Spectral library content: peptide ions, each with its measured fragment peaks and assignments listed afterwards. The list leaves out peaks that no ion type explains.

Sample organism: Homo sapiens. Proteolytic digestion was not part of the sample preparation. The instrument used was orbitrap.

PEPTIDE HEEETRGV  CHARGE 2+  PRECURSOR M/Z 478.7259
• 110.07 → 512 "Imm-H"
• 175.11 → 12 "y2"
• 239.11 → 89 "a2"
• 249.10 → 56 "b2-H2O"
• 267.11 → 160 "b2"
• 378.14 → 25 "b3-H2O"
• 396.15 → 10 "b3"
• 432.26 → 83 "y4"
• 525.19 → 24 "b4"
• 561.30 → 51 "y5"
• 672.33 → 20 "y6-H2O"
• 690.34 → 326 "y6"
• 782.34 → 38 "b6"
• 801.37 → 40 "y7-H2O"
• 819.38 → 382 "y7"
• 821.35 → 17 "b7-H2O"
• 956.44 → 1000 "precursor"
Reliability: 99%

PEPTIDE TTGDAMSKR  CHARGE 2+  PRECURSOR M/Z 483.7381
• 74.06 → 156 "a1"
• 84.08 → 31 "Imm-K-NH3"
• 159.08 → 63 "internal TG"
• 175.11 → 246 "a2"
• 185.09 → 181 "b2-H2O"
• 187.07 → 12 "internal DA"
• 203.10 → 200 "b2"
• 242.11 → 43 "b3-H2O"
• 274.10 → 22 "internal TGD"
• 354.18 → 14 "y6(2+)"
• 390.25 → 73 "y3"
• 424.21 → 26 "y8-H2O(2+)"
• 504.26 → 13 "y4-NH3"
• 521.29 → 130 "y4"
• 592.32 → 318 "y5"
• 707.35 → 88 "y6"
• 746.36 → 12 "y7-H2O"
• 747.35 → 13 "y7-NH3"
• 764.37 → 1000 "y7"
• 865.42 → 400 "y8"
Reliability: 99%

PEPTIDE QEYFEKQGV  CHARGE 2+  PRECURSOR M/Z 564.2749
• 84.05 → 286 "Imm-E-H2O"
• 84.08 → 293 "Imm-K-NH3"
• 101.07 → 331 "a1"
• 102.06 → 88 "Imm-E"
• 118.09 → 148 "y1"
• 120.08 → 507 "Imm-F"
• 136.08 → 1000 "Imm-Y"
• 175.11 → 153 "y2"
• 230.11 → 194 "a2"
• 240.10 → 253 "b2-H2O"
• 240.13 → 260 "internal EK-H2O"
• 241.08 → 157 "b2-NH3"
• 258.11 → 184 "b2"
• 258.14 → 89 "internal EK"
• 277.12 → 89 "internal FE"
• 283.14 → 154 "internal YF-CO"
• 285.16 → 169 "y3-H2O"
• 286.14 → 59 "y3-NH3"
• 303.17 → 149 "y3"
• 311.14 → 76 "internal YF"
• 386.20 → 92 "internal EKQ"
• 403.16 → 106 "b3-H2O"
• 404.15 → 156 "b3-NH3"
• 414.24 → 56 "y4-NH3"
• 421.17 → 63 "b3"
• 431.26 → 360 "y4"
• 440.18 → 70 "internal EYF"
• 505.74 → 47 "b8(2+)"
• 533.27 → 88 "internal FEKQ"
• 542.29 → 80 "y5-H2O"
• 543.28 → 82 "y5-NH3"
• 550.23 → 64 "b4-H2O"
• 551.22 → 61 "b4-NH3"
• 560.30 → 366 "y5"
• 568.28 → 44 "internal YFEK"
• 679.27 → 284 "b5-H2O"
• 690.35 → 59 "y6-NH3"
• 707.37 → 410 "y6"
• 807.37 → 218 "b6-H2O"
• 870.43 → 186 "y7"
• 935.43 → 198 "b7-H2O"
• 992.44 → 126 "b8-H2O"
Reliability: 99%

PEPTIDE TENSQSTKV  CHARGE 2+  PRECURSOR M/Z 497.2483
• 74.06 → 318 "a1"
• 84.05 → 118 "Imm-E-H2O"
• 84.08 → 248 "Imm-K-NH3"
• 101.07 → 98 "Imm-Q"
• 102.06 → 106 "Imm-E"
• 118.09 → 88 "y1"
• 203.10 → 1000 "a2"
• 213.09 → 98 "b2-H2O"
• 216.10 → 38 "internal SQ"
• 230.15 → 33 "internal TK"
• 231.10 → 529 "b2"
• 246.18 → 203 "y2"
• 330.14 → 37 "internal NSQ"
• 347.23 → 37 "y3"
• 434.26 → 151 "y4"
• 649.35 → 173 "y6"
• 746.37 → 118 "y7-NH3"
• 763.40 → 784 "y7"
• 875.41 → 32 "y8-NH3"
Reliability: 99%

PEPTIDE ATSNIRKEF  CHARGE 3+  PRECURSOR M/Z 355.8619
• 74.06 → 235 "Imm-T"
• 84.05 → 50 "Imm-E-H2O"
• 84.08 → 32 "Imm-K-NH3"
• 86.10 → 72 "Imm-L/I"
• 87.06 → 57 "Imm-N"
• 102.06 → 46 "Imm-E"
• 112.09 → 75 "Imm-R-NH3"
• 120.08 → 405 "Imm-F"
• 145.10 → 229 "a2"
• 161.09 → 134 "internal TS-CO"
• 166.09 → 212 "y1"
• 171.08 → 28 "internal TS-H2O"
• 173.09 → 104 "b2"
• 189.09 → 79 "internal TS"
• 202.08 → 110 "internal SN"
• 277.12 → 107 "y2-H2O"
• 346.71 → 21 "y5(2+)"
• 423.23 → 23 "y3"
• 488.76 → 37 "y8-H2O(2+)"
• 512.33 → 23 "internal NIRK"
• 527.33 → 57 "internal IRKE"
• 579.33 → 140 "y4"
• 692.41 → 263 "y5"
• 789.43 → 108 "y6-NH3"
• 806.45 → 527 "y6"
• 875.48 → 91 "y7-H2O"
• 893.48 → 1000 "y7"
• 994.53 → 539 "y8"
Reliability: 99%

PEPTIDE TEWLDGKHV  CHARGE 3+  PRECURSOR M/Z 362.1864
• 84.05 → 577 "Imm-E-H2O"
• 84.08 → 277 "Imm-K-NH3"
• 86.10 → 1000 "Imm-L/I"
• 88.04 → 88 "Imm-D"
• 102.06 → 135 "Imm-E"
• 110.07 → 259 "Imm-H"
• 118.09 → 145 "y1"
• 159.09 → 567 "Imm-W"
• 186.12 → 140 "internal GK"
• 203.10 → 589 "a2"
• 213.09 → 57 "b2-H2O"
• 231.10 → 183 "b2"
• 255.15 → 716 "y2"
• 334.69 → 91 "y6(2+)"
• 419.22 → 94 "y7-NH3(2+)"
• 440.26 → 604 "y4"
• 537.28 → 69 "y5-H2O"
• 555.29 → 440 "y5"
• 668.38 → 352 "y6"
• 965.49 → 155 "y8-H2O"
Reliability: 99%